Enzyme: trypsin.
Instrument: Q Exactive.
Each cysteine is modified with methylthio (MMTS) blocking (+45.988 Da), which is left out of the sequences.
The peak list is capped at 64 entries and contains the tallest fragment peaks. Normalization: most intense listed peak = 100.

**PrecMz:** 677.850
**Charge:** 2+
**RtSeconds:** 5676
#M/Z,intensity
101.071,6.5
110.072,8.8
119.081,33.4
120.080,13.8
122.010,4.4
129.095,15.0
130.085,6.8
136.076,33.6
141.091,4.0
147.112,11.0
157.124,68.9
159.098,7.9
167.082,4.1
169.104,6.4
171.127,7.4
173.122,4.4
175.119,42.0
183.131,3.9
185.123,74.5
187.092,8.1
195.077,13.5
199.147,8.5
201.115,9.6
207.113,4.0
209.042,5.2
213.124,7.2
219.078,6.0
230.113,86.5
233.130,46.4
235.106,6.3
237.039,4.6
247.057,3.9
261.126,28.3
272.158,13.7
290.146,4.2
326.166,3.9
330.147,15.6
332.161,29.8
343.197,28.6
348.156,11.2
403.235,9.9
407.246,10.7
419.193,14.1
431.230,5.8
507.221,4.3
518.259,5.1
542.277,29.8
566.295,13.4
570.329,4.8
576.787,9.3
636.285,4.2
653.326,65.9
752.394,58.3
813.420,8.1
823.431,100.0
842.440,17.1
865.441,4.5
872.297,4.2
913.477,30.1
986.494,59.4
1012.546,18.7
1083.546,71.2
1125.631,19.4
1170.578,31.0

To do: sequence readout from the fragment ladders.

Since the precursor at m/z 677.850 has charge 2+, its neutral mass is 1353.685 Da.

Here is the y series, read from the C-terminus and starting from water plus a proton (19.018):
y1 175.119: +156.101 = R
y2 290.146: +115.027 = D
y4 566.295: +276.149 = a gap (could be L/I + Y, in either order)
y5 653.326: +87.031 = S
y6 752.394: +99.068 = V
y7 823.431: +71.037 = A
y8 986.494: +163.063 = Y
y9 1083.546: +97.052 = P
y10 1170.578: +87.032 = S
Delta (MH+ - last y): 184.11 = a gap (could be A + L/I, in either order)

Partial sequence: [184.11]SPYAVS[276.149]DR.

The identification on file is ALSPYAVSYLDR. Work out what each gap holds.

184.11 Da is AL, whose residues add up to 184.121.
276.149 Da is YL, whose residues add up to 276.147.
Whole peptide: calculated 1353.693 Da, measured 1353.685.

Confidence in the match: high, 90%
Ions assigned: 136.076 -> imm(Y), 175.119 -> y1, 207.113 -> int. YA-CO, 235.106 -> int. YA, 272.158 -> b3, 290.146 -> y2, 330.147 -> int. SPY-H2O, 332.161 -> int. PYA, 348.156 -> int. SPY, 419.193 -> int. SPYA, 431.230 -> int. PYAV, 518.259 -> int. PYAVS, 542.277 -> y9^2, 566.295 -> y4, 576.787 -> y10-H2O^2, 653.326 -> y5, 752.394 -> y6, 823.431 -> y7, 986.494 -> y8, 1083.546 -> y9, 1170.578 -> y10
Likely interfering peptide: TQLVAGTNYFIK, charge 2, m/z 677.87; its peaks: 147.112 -> y1, 230.113 -> b2, 343.197 -> b3, 570.329 -> y4, 842.440 -> y7, 913.477 -> y8, 1012.546 -> y9, 1125.631 -> y10